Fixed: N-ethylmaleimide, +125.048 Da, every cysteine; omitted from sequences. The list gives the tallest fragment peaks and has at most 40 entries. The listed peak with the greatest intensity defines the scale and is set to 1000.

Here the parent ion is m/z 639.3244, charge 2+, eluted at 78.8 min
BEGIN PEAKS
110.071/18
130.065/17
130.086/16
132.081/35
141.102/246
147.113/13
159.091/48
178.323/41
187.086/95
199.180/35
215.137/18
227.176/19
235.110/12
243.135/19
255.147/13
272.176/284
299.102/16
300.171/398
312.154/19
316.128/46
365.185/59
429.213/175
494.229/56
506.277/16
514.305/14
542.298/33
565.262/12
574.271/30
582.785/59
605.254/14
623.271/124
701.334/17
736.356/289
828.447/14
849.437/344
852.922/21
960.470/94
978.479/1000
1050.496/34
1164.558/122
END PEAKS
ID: LWEIIEESMK
Confidence in the match: 99%
Close rivals: n/a
Chemical formula: C58H92N12O18S; Monoisotopic mass: 1276.6373 Da; Error: -2.4 ppm; Intensity explained: 84%; Backbone bonds with an ion: 8 of 9; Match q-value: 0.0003; Precursor neutral mass: 1276.634 Da; Stretches of unproven order: S8-M9
Annotated peaks:
BEGIN PEAKS
110.071/18 <?>
130.065/17 <?>
130.086/16 <y1-NH3>
132.081/35 <?>
141.102/246 <?>
147.113/13 <y1>
159.091/48 <immonium W>
178.323/41 <?>
187.086/95 <?>
199.180/35 <int(II-CO)>
215.137/18 <int(EI-CO)>
227.176/19 <int(II)>
235.110/12 <?>
243.135/19 <int(EI)>
255.147/13 <?>
272.176/284 <a2>
299.102/16 <?>
300.171/398 <b2>
312.154/19 <?>
316.128/46 <int(WE)>
365.185/59 <y3>
429.213/175 <b3>
494.229/56 <y4>
506.277/16 <?>
514.305/14 <a4>
542.298/33 <b4>
565.262/12 <?>
574.271/30 <y9-NH3++>
582.785/59 <y9++>
605.254/14 <?>
623.271/124 <y5>
701.334/17 <?>
736.356/289 <y6>
828.447/14 <?>
849.437/344 <y7>
852.922/21 <?>
960.470/94 <y8-H2O>
978.479/1000 <y8>
1050.496/34 <?>
1164.558/122 <y9>
END PEAKS

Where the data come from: Organisms in this study: Yarrowia lipolytica and Rhodotorula toruloides. Experimental condition: strain: IFO0880; material: cells; method: label-free data-dependent acquisition, Orbitrap Fusion Lumos. The digesting enzyme was trypsin. Tandem mass spectra were obtained by HCD.